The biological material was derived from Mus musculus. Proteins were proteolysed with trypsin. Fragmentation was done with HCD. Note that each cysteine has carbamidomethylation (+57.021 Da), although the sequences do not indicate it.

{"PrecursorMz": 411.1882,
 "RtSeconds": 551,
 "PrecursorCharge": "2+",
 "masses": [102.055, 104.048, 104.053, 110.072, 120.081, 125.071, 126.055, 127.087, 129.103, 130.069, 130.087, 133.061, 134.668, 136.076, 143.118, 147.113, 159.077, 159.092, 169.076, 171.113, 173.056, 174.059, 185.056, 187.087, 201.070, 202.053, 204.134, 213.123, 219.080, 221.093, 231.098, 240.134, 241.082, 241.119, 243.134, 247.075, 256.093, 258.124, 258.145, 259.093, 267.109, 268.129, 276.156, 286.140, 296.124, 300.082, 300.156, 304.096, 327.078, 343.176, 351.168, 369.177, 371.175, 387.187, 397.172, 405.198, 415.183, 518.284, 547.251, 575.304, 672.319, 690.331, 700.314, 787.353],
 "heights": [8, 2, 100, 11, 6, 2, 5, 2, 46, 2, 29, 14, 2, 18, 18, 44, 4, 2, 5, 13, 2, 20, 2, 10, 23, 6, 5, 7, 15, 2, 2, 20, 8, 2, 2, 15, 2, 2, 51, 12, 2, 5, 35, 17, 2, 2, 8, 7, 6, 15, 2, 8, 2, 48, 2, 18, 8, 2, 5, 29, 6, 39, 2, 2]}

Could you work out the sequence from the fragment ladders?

Precursor neutral mass is 820.362 Da (m/z 411.1882, charge state 2+).

y series, read from the C-terminus, beginning at water plus a proton (19.018):
y1 147.113: +128.095 = K
y2 276.156: +129.043 = E
y3 405.198: +129.042 = E
y4 518.284: +113.086 = L/I
y5 575.304: +57.020 = G
y6 690.331: +115.027 = D
Whole peptide (MH+) minus the last y ion: 131.04 = M

b series | from N-terminus | start H+ (1.007):
b2 247.075: +246.068 = a gap that could be D + M
b3 304.096: +57.021 = G

The peptide in the match is MDGIEEK, at 820.364 Da by calculation. These steps cannot tell L from I.

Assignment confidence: 0.99
What each peak is: E immonium at 102.055, M immonium at 104.053, y(1)-H2O+ at 129.103, y(1)-NH3+ at 130.087, int GI-CO at 143.118, y(1)+ at 147.113, int GI at 171.113, int DG at 173.056, a(2)+ at 219.080, int EE-CO at 231.098, int EE-H2O at 241.082, int IE at 243.134, b(2)+ at 247.075, y(2)-H2O+ at 258.145, int EE at 259.093, y(2)+ at 276.156, int DGI at 286.140, int GIE at 300.156, b(3)+ at 304.096, y(3)-H2O+ at 387.187, y(3)+ at 405.198, int DGIE at 415.183, y(4)+ at 518.284, y(5)+ at 575.304, y(6)-H2O+ at 672.319, y(6)+ at 690.331